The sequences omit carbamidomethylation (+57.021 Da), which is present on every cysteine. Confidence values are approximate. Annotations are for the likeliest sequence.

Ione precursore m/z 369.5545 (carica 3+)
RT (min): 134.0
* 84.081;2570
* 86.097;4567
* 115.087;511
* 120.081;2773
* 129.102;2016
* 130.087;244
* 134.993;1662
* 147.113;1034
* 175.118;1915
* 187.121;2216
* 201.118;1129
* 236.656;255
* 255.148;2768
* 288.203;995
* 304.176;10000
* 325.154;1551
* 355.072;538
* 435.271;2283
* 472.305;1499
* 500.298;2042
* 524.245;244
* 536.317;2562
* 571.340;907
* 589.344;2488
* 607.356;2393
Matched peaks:
- b2, 304.176
- Imm-L/I, 86.097
- Imm-F, 120.081
- y4, 536.317
- y5-H2O, 589.344
- y5, 607.356
- y3, 435.271
- b4, 500.298
- y1, 175.118
- a4, 472.305
- b3++, 201.118
- y2, 288.203
- b5, 571.340
Proposed peptide: RFPVATFIR 99%
Formula: C53H83N15O11 | Share of listed intensity explained: 69% | Bond coverage: 7 of 8 | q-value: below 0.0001 | Source protein: Phenylalanine-4-hydroxylase (phhA, Q88EH3) | Protein positions: 98-106 | Protein's organism: Pseudomonas putida

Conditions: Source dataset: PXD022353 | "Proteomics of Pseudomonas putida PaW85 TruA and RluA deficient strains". Organism: Pseudomonas putida KT2440. Conditions of this sample: strain: PaW85 (KT2440 isogenic); material: whole cells; genotype: wild type; medium: M9 glucose + casamino acids; time: mid-log phase. The digesting enzyme was trypsin. Source instrument: LTQ Orbitrap XL.